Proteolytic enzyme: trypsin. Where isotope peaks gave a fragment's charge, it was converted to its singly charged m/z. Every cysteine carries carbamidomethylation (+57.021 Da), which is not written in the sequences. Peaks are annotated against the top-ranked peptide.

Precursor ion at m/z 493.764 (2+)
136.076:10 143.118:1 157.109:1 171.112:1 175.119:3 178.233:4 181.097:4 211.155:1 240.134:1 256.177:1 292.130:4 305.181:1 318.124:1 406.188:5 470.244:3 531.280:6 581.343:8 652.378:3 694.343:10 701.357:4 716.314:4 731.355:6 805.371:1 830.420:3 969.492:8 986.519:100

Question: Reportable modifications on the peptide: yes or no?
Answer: Modifications to report: none.

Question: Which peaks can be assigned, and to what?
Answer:
- precursor, 986.519
- b5, 581.343
- y6, 731.355
- y3, 406.188
- y7, 830.420
- b6, 652.378
- y1, 175.119
- y1-H2O, 157.109
- b2, 256.177
- y2-NH3, 318.124

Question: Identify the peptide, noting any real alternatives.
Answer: {"RVPLDACR": "confident"}